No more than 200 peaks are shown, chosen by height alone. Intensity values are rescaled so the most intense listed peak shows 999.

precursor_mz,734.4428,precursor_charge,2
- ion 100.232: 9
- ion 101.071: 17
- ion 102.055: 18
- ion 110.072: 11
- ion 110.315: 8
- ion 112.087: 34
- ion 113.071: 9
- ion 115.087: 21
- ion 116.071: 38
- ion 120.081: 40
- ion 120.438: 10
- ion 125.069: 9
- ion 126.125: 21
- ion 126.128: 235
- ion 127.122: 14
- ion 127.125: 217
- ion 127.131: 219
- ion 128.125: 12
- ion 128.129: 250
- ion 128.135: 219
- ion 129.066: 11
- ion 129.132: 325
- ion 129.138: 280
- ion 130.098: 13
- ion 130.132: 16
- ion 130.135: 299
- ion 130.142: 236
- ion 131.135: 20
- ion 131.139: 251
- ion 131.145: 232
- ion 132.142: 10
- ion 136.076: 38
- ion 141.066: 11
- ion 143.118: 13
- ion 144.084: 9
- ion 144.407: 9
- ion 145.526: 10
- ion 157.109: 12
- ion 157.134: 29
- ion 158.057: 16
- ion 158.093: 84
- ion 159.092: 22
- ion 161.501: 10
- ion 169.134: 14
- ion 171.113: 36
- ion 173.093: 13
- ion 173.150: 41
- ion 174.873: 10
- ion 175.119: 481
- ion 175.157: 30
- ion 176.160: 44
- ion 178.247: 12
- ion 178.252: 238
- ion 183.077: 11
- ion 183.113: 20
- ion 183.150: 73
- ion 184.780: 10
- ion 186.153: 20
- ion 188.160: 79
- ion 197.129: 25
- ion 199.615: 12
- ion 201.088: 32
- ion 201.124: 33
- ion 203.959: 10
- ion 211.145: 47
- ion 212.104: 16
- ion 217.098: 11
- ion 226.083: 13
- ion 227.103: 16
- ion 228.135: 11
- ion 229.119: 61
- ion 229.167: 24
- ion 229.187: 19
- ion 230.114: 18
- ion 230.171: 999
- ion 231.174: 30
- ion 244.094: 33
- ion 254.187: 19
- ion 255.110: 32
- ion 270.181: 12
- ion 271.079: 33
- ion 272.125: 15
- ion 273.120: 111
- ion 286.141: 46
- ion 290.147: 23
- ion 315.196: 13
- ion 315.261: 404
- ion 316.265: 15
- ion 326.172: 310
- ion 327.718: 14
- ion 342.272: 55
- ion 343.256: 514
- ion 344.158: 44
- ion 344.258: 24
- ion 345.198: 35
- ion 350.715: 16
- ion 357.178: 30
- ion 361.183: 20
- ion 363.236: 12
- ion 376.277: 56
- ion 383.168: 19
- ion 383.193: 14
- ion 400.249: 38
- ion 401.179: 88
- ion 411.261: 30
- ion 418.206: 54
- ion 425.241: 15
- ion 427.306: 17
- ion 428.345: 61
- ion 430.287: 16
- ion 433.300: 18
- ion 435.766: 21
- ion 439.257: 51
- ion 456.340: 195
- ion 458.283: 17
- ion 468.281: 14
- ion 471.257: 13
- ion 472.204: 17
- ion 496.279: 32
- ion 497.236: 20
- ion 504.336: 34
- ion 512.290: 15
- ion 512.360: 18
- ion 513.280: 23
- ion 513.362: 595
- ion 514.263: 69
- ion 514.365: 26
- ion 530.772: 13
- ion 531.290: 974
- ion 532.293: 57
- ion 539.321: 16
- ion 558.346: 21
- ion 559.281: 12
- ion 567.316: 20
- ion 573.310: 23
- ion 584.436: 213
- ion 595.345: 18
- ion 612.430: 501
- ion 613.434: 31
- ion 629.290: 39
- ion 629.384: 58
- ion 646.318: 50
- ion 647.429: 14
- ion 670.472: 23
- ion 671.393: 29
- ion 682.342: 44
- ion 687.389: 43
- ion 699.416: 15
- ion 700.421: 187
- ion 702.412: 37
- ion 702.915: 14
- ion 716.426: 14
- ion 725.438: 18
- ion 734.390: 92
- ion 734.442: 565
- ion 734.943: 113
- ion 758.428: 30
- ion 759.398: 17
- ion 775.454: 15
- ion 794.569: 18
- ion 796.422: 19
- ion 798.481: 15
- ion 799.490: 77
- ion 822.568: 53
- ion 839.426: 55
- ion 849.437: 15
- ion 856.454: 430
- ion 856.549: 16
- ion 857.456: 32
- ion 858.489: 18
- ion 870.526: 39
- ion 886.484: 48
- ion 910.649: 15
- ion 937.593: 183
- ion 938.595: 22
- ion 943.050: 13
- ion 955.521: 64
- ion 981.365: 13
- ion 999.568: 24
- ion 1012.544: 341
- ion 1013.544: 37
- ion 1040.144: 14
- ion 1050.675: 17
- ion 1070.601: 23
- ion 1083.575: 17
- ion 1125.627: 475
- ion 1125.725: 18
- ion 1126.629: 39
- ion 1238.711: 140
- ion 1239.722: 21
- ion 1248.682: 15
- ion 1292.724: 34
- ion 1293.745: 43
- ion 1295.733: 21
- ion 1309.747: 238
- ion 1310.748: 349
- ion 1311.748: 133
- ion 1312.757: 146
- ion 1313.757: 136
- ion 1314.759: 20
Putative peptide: [TMT6plex]-IIGVPIDLGADR, probability 0.99
Theoretical neutral mass: 1466.8660 Da | Intensity explained: 75% | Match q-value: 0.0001 | Organism: Desulfitobacterium hafniense | Residues the ladder does not order: none
Ions assigned:
175.12: y1
290.15: y2
361.18: y3
418.21: y4
531.29: y5
646.32: y6
759.40: y7
856.45: y8
955.52: y9
1012.54: y10
1125.63: y11
343.26: b1
456.34: b2
513.36: b3
612.43: b4
822.57: b6
937.59: b7
1050.68: b8
157.11: y1-H2O
158.09: y1-NH3
273.12: y2-NH3
344.16: y3-NH3
401.18: y4-NH3
513.28: y5-H2O
514.26: y5-NH3
629.29: y6-NH3
839.43: y8-NH3
315.26: a1
428.35: a2
584.44: a4
794.57: a6
725.44: prec-H2O++
734.44: prec++
101.07: internal GA-CO
129.07: internal GA
143.12: internal IG-CO
169.13: internal VP-CO
171.11: internal IG
183.15: internal PI-CO
197.13: internal VP
201.12: internal ID-CO
211.15: internal PI
229.12: internal ID
244.09: internal GAD
270.18: internal IGV
286.14: internal DLG
326.17: internal PID
357.18: internal DLGA
425.24: internal VPID
439.26: internal PIDL
496.28: internal PIDLG
567.32: internal PIDLGA
112.09: immonium R-NH3
230.17: tag ion
126.13: reporter ion
126.13: reporter ion
127.12: reporter ion
127.13: reporter ion
127.13: reporter ion
128.13: reporter ion
128.13: reporter ion
128.14: reporter ion
129.13: reporter ion
129.14: reporter ion
130.13: reporter ion
130.14: reporter ion
130.14: reporter ion
131.14: reporter ion
131.14: reporter ion
131.15: reporter ion
132.14: reporter ion 13C
231.17: tag ion 13C
316.27: a1 13C
344.26: b1 13C
514.37: b3 13C
532.29: y5 13C
613.43: b4 13C
734.94: prec++ 13C
857.46: y8 13C
938.60: b7 13C
1013.54: y10 13C
1126.63: y11 13C

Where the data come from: Taxonomy: Desulfitobacterium hafniense DCB-2. Experimental condition: strain: DCB-2; material: cells; extract: OFF-Gel peptide fraction; fraction: 01. The protein sample was treated with trypsin for digestion. The mass spectrometer used was Orbitrap Fusion Lumos, with HCD as the fragmentation method.